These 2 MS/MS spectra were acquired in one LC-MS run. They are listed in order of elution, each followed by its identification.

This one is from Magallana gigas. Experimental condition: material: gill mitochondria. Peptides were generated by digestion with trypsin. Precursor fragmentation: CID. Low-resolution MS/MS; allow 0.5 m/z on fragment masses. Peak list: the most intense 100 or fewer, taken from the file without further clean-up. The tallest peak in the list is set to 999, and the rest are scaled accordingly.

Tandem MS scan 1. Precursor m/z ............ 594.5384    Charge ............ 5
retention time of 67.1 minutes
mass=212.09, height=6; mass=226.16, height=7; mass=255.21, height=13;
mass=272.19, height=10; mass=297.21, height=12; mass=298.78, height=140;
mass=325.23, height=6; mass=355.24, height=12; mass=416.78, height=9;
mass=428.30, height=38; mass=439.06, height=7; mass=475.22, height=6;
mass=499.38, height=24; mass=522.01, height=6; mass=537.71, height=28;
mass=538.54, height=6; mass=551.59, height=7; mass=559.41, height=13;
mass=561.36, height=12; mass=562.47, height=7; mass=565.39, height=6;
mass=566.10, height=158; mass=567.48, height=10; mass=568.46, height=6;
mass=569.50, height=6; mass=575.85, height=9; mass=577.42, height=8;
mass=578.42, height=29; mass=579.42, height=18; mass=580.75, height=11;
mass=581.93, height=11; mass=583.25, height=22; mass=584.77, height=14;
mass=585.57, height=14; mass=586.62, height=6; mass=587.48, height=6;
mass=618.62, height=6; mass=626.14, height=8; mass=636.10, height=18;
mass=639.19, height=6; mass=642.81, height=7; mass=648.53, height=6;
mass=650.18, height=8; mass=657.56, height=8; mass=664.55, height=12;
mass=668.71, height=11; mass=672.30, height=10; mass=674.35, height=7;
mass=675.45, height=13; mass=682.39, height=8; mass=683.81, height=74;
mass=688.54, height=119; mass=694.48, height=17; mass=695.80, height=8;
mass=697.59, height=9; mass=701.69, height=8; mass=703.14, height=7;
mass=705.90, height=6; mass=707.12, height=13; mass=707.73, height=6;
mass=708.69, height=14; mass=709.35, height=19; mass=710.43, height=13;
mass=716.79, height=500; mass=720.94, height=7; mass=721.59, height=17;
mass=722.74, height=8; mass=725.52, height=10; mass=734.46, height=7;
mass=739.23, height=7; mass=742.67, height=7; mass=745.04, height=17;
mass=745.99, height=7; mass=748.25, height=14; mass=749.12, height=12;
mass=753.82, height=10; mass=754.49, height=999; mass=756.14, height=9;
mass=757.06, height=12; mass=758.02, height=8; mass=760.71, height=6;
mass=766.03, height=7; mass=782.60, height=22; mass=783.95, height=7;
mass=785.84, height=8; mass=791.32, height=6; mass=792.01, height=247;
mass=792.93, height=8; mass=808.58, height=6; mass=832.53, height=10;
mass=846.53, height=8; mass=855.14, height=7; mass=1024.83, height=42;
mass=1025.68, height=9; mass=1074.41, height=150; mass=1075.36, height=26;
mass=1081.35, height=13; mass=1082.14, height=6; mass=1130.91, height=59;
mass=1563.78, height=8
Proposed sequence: AKVTGHLGSDQLADAVKGADLVLIPAGVPR (probable, 90%)
Error: +1.7 ppm
Cleavages seen: 7 of 29
Source protein: Malate dehydrogenase, mitochondrial (CGI_10015004, K1R4Z3)
Precursor neutral mass: 2967.656 Da
Peak annotations:
754.49: b23 3+
716.79: b22 3+
792.01: b24 3+
1074.41: b22 2+
298.78: y6 2+
688.54: b14-H2O 2+
1130.91: b23 2+
1024.83: b21 2+
428.30: y4
578.42: y6-H2O
499.38: y5
782.60: b16 2+

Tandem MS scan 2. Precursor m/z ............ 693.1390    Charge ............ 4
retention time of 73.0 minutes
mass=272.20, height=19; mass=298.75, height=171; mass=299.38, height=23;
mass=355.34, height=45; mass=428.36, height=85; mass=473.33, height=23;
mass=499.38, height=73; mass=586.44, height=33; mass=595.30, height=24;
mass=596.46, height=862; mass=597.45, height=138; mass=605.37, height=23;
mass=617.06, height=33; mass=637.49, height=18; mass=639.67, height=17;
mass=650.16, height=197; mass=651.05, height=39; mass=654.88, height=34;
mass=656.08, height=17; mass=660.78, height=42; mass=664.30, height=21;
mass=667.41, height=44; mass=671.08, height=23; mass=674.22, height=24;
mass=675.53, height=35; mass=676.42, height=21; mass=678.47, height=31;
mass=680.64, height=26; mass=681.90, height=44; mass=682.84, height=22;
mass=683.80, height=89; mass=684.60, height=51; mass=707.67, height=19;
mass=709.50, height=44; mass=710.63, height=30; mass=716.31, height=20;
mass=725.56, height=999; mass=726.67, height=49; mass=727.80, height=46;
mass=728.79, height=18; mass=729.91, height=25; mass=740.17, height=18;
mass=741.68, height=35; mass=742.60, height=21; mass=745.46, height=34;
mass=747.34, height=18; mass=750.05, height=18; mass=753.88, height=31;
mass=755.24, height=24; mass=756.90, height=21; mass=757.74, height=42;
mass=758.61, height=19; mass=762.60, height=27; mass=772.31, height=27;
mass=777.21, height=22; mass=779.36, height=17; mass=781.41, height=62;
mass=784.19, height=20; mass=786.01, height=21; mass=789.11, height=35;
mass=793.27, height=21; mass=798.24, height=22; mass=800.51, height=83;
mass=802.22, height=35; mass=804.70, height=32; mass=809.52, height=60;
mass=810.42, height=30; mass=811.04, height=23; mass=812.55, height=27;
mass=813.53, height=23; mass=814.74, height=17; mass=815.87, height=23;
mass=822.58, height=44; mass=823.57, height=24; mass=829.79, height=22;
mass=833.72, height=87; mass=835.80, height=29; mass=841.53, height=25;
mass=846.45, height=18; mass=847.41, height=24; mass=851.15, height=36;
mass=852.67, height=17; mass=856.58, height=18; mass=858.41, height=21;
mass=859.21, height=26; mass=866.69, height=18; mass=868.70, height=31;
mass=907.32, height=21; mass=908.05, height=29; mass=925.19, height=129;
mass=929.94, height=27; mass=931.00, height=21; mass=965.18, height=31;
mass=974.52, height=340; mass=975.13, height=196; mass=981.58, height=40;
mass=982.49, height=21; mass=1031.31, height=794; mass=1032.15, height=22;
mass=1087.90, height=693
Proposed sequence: VTGHLGSDQLADAVKGADLVLIPAGVPR (confident, 99%)
Error: +3.0 ppm
Cleavages seen: 8 of 27
Source protein: Malate dehydrogenase, mitochondrial (CGI_10015004, K1R4Z3)
Precursor neutral mass: 2768.527 Da
Peak annotations:
725.56: b22 3+
596.46: y6
1031.31: b21 2+
1087.90: b22 2+
974.52: b20 2+
650.16: b20 3+
298.75: y6 2+
597.45: y6 13C
925.19: b19 2+
833.72: b26 3+
428.36: y4
800.51: b25 3+
499.38: y5
709.50: y7
822.58: y8
823.57: y8 13C